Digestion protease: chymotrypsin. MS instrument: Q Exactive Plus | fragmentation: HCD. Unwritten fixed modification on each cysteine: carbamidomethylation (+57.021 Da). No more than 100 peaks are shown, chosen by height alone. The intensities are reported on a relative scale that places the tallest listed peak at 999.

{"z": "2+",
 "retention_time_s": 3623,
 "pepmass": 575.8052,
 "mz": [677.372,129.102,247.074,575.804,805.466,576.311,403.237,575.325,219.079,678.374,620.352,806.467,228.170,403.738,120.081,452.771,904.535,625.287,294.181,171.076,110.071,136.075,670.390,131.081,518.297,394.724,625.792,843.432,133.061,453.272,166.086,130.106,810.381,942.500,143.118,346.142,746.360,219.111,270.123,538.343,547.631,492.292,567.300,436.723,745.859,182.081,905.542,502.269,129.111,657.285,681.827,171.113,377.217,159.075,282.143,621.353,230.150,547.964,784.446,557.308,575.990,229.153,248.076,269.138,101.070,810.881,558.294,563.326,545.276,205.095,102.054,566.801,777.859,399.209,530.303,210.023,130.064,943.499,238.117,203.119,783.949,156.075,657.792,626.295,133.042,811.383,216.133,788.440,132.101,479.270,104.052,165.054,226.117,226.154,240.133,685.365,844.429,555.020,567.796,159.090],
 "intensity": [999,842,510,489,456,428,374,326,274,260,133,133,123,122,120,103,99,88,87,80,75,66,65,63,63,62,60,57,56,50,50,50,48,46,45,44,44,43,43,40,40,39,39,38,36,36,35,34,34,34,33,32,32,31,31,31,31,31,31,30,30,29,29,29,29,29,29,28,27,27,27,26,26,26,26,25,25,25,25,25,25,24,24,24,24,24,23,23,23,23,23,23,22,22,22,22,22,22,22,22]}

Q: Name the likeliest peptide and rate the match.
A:
1. DMVKGGAGRLF, probability 99%

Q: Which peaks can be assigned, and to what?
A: y1+ = 166.086; y4+ = 492.292; y5+ = 563.326; y6+ = 620.352; y7+ = 677.372; y8+ = 805.466; y8++ = 403.237; y9+ = 904.535; y9++ = 452.771; b2+ = 247.074; b3+ = 346.142; b9++ = 436.723; y8-NH3+ = 788.440; y8-NH3++ = 394.724; a2+ = 219.079; precursor-H2O++ = 566.801; precursor++ = 575.804; int VK = 228.170; imm M = 104.052; imm F = 120.081; b2+ M+1 = 248.076; y8++ M+1 = 403.738; y9++ M+1 = 453.272; precursor++ M+1 = 576.311; y6+ M+1 = 621.353; y7+ M+1 = 678.374; y8+ M+1 = 806.467; y9+ M+1 = 905.542

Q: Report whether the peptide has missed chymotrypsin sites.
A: Missed cleavages: 1; C-terminal to L10.

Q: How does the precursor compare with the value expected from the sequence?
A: m/z calculated: 575.8055. Resulting error: -0.5 ppm.

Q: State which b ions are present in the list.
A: b2, b3 and b9.